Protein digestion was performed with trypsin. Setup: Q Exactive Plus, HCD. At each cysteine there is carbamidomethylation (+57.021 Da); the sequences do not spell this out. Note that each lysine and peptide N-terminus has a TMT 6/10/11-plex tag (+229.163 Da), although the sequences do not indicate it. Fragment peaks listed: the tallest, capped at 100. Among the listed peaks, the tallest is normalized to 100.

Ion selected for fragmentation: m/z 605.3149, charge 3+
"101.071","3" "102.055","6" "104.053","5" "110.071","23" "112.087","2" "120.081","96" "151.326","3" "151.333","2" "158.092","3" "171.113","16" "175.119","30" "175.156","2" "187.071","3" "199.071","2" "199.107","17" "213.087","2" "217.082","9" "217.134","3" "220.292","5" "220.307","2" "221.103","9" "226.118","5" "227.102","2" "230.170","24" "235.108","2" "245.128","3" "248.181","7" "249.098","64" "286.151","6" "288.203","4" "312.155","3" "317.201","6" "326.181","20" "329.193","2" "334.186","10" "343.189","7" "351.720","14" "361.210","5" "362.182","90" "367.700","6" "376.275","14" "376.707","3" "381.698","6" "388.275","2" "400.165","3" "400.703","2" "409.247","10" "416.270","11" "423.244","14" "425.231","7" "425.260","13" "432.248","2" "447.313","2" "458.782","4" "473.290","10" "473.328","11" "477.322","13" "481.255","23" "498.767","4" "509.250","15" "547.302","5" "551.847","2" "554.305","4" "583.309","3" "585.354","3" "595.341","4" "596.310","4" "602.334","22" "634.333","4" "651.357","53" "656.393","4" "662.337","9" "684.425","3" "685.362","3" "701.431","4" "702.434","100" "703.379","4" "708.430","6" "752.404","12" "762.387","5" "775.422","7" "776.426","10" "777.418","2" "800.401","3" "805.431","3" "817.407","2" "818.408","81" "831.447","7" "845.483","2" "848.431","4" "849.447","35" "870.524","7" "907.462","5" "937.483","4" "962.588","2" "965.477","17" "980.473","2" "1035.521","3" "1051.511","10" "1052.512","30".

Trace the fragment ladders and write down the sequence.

The precursor has m/z 605.3149 and charge 3+, which gives a neutral mass of 1812.923 Da.

From a start of water plus a proton (19.018), the y ions read from the C-terminal end:
y1 175.119: +156.101 = R
y2 288.203: +113.084 = L/I
y3 425.260: +137.057 = H
y4 554.305: +129.045 = E
y5 651.357: +97.052 = P
y6 752.404: +101.047 = T
Whole peptide (MH+) minus the last y ion: 1061.53 = a stretch of undetermined residues

We read the b series from the N-terminus, starting from a proton (1.007):
b1 317.201: +316.194 = S with the terminal +229.16
b2 416.270: +99.069 = V
b3 473.290: +57.020 = G
b4 602.334: +129.044 = E
b5 703.379: +101.045 = T
b6 818.408: +115.029 = D
b7 965.477: +147.069 = F

b 965.477 plus y 752.404 differs from the neutral mass plus two protons by 97.06 = P

The peptide comes out as SVGETDFPTPEHIR, calculated mass 1812.921 Da. These steps cannot tell L from I.

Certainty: confident
Fragment matches:
mz,ion
175.119,y1
288.203,y2
425.260,y3
554.305,y4
651.357,y5
326.181,y5++
752.404,y6
376.707,y6++
425.231,y7++
498.767,y8++
317.201,b1
416.270,b2
473.290,b3
602.334,b4
703.379,b5
818.408,b6
965.477,b7
158.092,y1-NH3
634.333,y5-NH3
367.700,y6-H2O++
831.447,y7-H2O
800.401,b6-H2O
388.275,a2
937.483,a7
907.462,precursor++
171.113,int. PT-CO
187.071,int. GE
199.071,int. TD-H2O
199.107,int. PT
217.082,int. TD
217.134,int. FP-CO
227.102,int. PE
245.128,int. FP
102.055,imm E
110.071,imm H
112.087,imm R-NH3
120.081,imm F
230.170,cleaved tag